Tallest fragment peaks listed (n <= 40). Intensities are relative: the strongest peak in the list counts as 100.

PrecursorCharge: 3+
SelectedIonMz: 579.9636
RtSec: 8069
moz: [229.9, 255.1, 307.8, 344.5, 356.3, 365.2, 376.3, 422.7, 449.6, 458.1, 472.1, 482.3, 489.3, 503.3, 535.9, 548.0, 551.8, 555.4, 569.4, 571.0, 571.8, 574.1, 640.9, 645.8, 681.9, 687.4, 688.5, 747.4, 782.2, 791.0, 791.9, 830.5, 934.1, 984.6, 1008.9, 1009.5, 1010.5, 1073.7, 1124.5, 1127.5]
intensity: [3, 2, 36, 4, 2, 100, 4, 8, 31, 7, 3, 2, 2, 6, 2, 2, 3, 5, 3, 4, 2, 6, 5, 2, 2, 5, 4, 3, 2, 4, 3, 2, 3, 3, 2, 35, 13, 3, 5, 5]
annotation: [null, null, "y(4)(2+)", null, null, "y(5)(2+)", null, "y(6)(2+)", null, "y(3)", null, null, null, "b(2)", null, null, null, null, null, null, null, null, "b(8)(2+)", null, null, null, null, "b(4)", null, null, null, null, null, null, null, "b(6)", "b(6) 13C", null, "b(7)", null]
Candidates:
1. [TMT6plex]-C[Carbamidomethyl]LPFFN[Deamidated]DRPWR (confidence 99%)
Modifications: a TMT 6/10/11-plex tag on the N-terminus, carbamidomethylation on C1 and deamidation on N6; Error: +1.7 ppm; Explained intensity: 64%; Bond coverage: 6 of 10; Protein's organism: Homo sapiens; Neutral mass: 1736.869 Da; Order taken from the database: C1-L2, P3-F4, P9-R11

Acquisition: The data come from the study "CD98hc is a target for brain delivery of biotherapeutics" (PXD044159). Sample species: Homo sapiens. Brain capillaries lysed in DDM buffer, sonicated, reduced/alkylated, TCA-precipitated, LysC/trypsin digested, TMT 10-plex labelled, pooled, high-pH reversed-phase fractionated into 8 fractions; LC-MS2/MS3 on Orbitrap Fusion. Digested with trypsin. The measurements used Orbitrap Fusion as the mass spectrometer and CID for fragmentation. Fragment m/z values are accurate only to about 0.5.